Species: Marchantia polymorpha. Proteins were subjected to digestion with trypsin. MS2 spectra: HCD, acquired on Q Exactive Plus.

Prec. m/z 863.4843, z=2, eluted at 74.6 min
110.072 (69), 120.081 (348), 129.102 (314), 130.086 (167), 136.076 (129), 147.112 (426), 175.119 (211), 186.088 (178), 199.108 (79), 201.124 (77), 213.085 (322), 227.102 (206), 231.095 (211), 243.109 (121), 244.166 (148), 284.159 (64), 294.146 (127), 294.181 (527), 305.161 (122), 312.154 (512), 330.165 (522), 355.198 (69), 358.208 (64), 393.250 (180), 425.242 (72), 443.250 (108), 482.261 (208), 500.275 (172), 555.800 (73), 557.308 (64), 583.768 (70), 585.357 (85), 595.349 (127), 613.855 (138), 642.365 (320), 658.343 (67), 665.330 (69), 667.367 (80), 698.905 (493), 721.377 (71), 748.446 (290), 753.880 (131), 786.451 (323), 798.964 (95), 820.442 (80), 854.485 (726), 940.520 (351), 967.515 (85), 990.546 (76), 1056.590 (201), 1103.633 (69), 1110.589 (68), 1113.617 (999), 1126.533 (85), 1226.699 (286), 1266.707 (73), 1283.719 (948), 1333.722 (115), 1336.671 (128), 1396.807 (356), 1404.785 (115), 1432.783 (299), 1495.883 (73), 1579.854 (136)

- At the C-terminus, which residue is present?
  Lysine, K.

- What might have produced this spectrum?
  ETVLGLGGGRPPAQVFK
P(correct): 99%

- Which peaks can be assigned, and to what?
  147.112 -> y1, 294.181 -> y2, 393.250 -> y3, 786.451 -> y7, 1056.590 -> y10, 1113.617 -> y11, 557.308 -> y11^2, 1226.699 -> y12, 613.855 -> y12^2, 1283.719 -> y13, 642.365 -> y13^2, 1396.807 -> y14, 698.905 -> y14^2, 1495.883 -> y15, 748.446 -> y15^2, 798.964 -> y16^2, 231.095 -> b2, 330.165 -> b3, 443.250 -> b4, 500.275 -> b5, 940.520 -> b10, 1333.722 -> b14, 667.367 -> b14^2, 1432.783 -> b15, 1579.854 -> b16, 129.102 -> y1-H2O, 130.086 -> y1-NH3, 1266.707 -> y13-NH3, 213.085 -> b2-H2O, 312.154 -> b3-H2O, 425.242 -> b4-H2O, 482.261 -> b5-H2O, 595.349 -> b6-H2O, 854.485 -> parent-H2O^2, 201.124 -> TV internal, 120.081 -> immonium F

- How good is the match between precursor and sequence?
  Calculation gives m/z 863.4860, hence an error of -1.9 ppm.

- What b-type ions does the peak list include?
  b2, b3, b4, b5, b10, b14, b15 and b16.

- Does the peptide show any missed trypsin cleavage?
  It has none.

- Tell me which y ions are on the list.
  y1, y2, y3, y7, y10, y11, y12, y13, y14, y15 and y16.